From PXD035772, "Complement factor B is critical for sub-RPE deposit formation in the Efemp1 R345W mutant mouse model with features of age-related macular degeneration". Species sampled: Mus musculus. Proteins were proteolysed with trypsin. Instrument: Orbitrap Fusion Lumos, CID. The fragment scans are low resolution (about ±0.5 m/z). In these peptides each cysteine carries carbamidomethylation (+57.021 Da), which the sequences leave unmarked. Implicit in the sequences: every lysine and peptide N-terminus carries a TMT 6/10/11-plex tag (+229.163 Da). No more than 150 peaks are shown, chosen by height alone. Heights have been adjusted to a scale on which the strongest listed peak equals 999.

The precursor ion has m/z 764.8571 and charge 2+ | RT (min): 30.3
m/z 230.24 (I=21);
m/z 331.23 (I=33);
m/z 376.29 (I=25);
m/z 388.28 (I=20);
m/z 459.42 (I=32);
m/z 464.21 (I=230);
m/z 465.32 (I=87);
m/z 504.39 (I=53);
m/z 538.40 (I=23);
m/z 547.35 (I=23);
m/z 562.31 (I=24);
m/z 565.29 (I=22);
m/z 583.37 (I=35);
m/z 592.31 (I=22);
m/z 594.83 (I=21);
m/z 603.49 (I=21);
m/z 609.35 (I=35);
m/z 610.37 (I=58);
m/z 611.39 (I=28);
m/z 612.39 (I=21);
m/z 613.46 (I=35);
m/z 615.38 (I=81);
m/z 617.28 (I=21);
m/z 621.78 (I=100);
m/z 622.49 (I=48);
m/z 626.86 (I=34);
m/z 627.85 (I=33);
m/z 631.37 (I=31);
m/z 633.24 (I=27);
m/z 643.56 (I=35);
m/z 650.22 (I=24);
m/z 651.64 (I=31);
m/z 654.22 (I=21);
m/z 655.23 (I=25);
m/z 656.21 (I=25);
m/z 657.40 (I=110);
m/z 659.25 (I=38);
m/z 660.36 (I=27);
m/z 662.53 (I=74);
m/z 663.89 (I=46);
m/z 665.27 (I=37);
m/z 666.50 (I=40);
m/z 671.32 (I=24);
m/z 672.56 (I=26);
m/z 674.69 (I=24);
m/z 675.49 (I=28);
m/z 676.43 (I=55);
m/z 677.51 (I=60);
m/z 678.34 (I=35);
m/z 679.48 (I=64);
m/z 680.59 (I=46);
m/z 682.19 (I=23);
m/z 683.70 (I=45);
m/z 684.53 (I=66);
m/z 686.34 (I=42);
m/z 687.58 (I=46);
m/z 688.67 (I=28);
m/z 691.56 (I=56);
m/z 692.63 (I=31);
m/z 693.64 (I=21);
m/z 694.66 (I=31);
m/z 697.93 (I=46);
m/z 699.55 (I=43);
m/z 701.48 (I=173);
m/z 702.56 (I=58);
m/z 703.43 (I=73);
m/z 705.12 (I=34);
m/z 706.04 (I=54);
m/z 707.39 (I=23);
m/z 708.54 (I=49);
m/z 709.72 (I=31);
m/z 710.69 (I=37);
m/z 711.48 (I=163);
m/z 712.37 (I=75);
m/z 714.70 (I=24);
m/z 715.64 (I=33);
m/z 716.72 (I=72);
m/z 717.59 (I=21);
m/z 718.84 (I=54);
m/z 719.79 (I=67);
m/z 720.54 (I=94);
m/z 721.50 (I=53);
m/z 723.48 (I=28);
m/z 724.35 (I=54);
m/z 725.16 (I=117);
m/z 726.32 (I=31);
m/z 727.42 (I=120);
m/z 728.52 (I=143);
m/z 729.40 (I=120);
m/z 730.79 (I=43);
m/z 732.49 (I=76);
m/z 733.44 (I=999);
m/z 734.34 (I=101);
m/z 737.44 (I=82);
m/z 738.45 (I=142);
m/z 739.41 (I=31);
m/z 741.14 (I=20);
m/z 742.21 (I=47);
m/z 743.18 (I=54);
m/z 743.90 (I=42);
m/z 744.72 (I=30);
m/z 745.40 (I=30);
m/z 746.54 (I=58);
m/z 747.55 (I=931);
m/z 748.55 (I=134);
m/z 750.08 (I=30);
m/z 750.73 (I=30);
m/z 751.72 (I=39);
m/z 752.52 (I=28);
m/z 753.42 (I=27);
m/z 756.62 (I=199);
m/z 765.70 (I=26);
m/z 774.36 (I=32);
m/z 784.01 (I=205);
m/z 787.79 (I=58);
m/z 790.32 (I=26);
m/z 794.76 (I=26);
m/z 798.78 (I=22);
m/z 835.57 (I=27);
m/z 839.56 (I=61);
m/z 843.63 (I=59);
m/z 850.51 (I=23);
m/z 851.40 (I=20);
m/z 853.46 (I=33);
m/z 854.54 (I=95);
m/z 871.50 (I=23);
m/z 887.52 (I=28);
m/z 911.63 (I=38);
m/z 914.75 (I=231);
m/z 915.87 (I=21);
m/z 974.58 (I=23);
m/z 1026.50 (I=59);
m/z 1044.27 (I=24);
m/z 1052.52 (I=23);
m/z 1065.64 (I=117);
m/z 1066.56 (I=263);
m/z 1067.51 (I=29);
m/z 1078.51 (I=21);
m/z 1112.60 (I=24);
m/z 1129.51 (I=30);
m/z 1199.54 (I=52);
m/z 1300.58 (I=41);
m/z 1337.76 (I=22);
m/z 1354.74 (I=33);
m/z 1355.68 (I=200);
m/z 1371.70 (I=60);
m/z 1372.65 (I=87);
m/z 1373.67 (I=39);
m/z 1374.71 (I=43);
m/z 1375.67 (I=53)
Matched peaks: 464.21 -> y4, 331.23 -> b1, 565.29 -> b3, 679.48 -> b4, 853.46 -> b6, 1065.64 -> b8, 1354.74 -> b11, 738.45 -> a5, 465.32 -> y4 iso1
Sequence: TSFNSSPDSSDR (90%)
Formula: C59[13C]4H98N17[15N]O26
Precursor mass error: -0.5 ppm
Intensity explained: 8%
Neutral mass: 1527.700 Da
Residues the ladder does not order: S2-F3, P7-D8, S9-D11